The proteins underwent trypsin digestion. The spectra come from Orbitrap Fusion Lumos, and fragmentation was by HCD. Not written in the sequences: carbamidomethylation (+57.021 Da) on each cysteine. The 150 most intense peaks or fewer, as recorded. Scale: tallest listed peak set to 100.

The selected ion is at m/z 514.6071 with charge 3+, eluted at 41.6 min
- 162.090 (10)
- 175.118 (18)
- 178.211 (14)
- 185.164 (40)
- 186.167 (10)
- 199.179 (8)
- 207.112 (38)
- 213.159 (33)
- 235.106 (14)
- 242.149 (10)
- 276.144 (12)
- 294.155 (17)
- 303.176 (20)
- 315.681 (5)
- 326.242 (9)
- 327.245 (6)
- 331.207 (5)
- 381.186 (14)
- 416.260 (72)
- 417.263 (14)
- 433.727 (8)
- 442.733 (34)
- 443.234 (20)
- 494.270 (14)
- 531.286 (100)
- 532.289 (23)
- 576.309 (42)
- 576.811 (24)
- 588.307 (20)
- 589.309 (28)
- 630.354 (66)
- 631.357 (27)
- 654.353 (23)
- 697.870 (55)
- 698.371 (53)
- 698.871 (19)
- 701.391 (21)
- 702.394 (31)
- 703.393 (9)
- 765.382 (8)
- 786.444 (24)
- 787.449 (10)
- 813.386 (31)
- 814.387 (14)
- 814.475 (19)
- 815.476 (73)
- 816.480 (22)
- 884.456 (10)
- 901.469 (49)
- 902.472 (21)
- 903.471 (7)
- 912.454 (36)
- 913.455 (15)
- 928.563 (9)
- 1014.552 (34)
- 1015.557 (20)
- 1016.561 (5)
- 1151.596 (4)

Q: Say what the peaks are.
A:
m/z 175.118: y1
m/z 303.176: y2
m/z 416.260: y3
m/z 531.286: y4
m/z 630.354: y5
m/z 315.681: y5²⁺
m/z 786.444: y7
m/z 901.469: y8
m/z 1014.552: y9
m/z 576.309: y10²⁺
m/z 654.353: y12²⁺
m/z 697.870: y13²⁺
m/z 235.106: b2
m/z 813.386: b8
m/z 912.454: b9
m/z 207.112: a2
m/z 884.456: a9
m/z 242.149: int(LQ)
m/z 294.155: int(GVH)
m/z 381.186: int(SGVH)
m/z 417.263: y3 13C
m/z 532.289: y4 13C
m/z 576.811: y10²⁺ 13C
m/z 631.357: y5 13C
m/z 698.371: y13²⁺ 13C
m/z 698.871: y13²⁺ 13C2
m/z 787.449: y7 13C
m/z 814.387: b8 13C
m/z 902.472: y8 13C
m/z 903.471: y8 13C2
m/z 913.455: b9 13C
m/z 1015.557: y9 13C
m/z 1016.561: y9 13C2

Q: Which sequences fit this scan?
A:
1) FSGVHLDGVVDLQR | 99%

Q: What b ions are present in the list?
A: b2, b8 and b9.

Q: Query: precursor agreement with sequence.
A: The deviation from the calculated m/z of 514.6072 is -0.2 ppm.

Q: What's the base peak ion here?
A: The signal at m/z 531.286 corresponds to y4, namely the last 4 residues (DLQR), charge 1+.